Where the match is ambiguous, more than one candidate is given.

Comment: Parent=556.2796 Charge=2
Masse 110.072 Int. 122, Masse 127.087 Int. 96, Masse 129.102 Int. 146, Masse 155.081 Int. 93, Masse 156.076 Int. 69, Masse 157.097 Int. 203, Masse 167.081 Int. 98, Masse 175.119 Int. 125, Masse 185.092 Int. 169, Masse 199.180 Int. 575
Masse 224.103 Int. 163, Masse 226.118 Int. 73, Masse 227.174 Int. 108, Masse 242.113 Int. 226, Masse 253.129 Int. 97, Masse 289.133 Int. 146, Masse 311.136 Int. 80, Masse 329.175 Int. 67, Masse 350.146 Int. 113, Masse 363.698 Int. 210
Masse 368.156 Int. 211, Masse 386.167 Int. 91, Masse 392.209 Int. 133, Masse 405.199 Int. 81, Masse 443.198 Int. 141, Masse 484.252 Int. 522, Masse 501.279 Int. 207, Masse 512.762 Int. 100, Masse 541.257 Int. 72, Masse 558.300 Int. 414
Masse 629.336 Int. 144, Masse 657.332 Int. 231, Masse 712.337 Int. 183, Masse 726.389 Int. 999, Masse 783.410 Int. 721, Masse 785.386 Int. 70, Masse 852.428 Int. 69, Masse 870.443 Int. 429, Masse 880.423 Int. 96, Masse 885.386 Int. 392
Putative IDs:
1) SGPSGPAGPTGAR - 99%
Mods: none | Chemical formula: C45H74N16O17 | Precursor error: +2.6 ppm | Explained intensity: 67% | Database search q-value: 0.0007 | Protein match: Collagen alpha-1(I) chain (COL1A1, P02452) | Taxon: Homo sapiens | Cleavage: one end was not made by the enzyme | Order taken from the database: P9-A12
Fragment assignments: 127.087 = internal-GP-CO, 155.081 = internal-GP, 157.097 = internal-PS-CO, 167.081 = internal-PS-H2O, 175.119 = y1, 185.092 = internal-PS, 224.103 = b3-H2O, 226.118 = internal-GPA, 242.113 = b3, 311.136 = b4-H2O, 363.698 = y8++, 368.156 = b5-H2O, 386.167 = b5, 392.209 = y9++, 484.252 = y11++, 501.279 = y5, 512.762 = y12++, 558.300 = y6, 629.336 = y7, 726.389 = y8, 783.410 = y9, 852.428 = y10-H2O, 870.443 = y10

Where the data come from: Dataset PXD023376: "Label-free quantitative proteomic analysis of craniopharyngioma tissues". The origin of the sample is Homo sapiens. Label-free proteomic comparison of the two craniopharyngioma subtypes, adamantinomatous (ACP) and papillary (PCP), using frozen tumor tissue. Six ACP and six PCP tumors were each analysed by single-run LC-MS/MS to find subtype-associated protein changes. Recorded for this sample: material: tumor tissue; clinical group: papillary craniopharyngioma. Enzyme: trypsin. Fragmentation was carried out by HCD, with Q Exactive Plus as the instrument.